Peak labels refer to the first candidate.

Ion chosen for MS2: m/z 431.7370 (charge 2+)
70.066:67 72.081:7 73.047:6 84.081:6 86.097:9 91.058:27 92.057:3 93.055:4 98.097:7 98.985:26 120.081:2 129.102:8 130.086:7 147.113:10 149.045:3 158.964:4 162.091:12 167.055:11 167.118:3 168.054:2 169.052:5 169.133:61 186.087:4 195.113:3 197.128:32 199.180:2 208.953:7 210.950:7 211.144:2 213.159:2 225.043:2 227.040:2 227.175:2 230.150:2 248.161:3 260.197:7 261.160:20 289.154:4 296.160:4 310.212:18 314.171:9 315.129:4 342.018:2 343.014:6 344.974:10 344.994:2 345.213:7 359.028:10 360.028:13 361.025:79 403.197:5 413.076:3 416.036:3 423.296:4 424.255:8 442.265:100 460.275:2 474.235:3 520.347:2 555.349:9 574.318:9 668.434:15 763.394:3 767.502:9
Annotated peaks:
y1 +K: 147.113
y2 +L: 260.197
y4 +AE: 460.275
y5 +N: 574.318
b2 +(+26.02)-VY: 289.154
b3 +N: 403.197
b4 +A: 474.235
y1-H2O: 129.102
y1-NH3: 130.086
y4-H2O: 442.265
a1: 98.097
a2: 261.160
int. AEL-H2O: 296.160
int. AEL: 314.171
int. NAE: 315.129
imm(V): 72.081
imm(K-NH3): 84.081
imm(L/I): 86.097
Best match: (+26.02)-VYNAELK
Confidence in the match: 0.85
Mods: an acetaldehyde adduct on the N-terminus; Intensity explained: 30%; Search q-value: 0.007; Taxon: Nitrososphaera viennensis; Measured neutral mass: 861.459 Da; Order taken from the database: V1-Y2

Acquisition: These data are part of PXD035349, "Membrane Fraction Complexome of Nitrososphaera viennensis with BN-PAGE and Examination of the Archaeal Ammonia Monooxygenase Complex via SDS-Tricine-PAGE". This one is from Nitrososphaera viennensis EN76. Conditions of this sample: strain: EN76; material: membrane fraction; medium: freshwater medium with ammonium chloride and pyruvate; setting: continuous bioreactor culture; extract: n-dodecyl-beta-D-maltoside solubilised membrane proteins, gel bands. The peptides come from proteins digested with trypsin. Instrument for these spectra: Q Exactive HF. These are deconvoluted peaks, so an ion of higher charge, the precursor included, can appear at its 1+ m/z.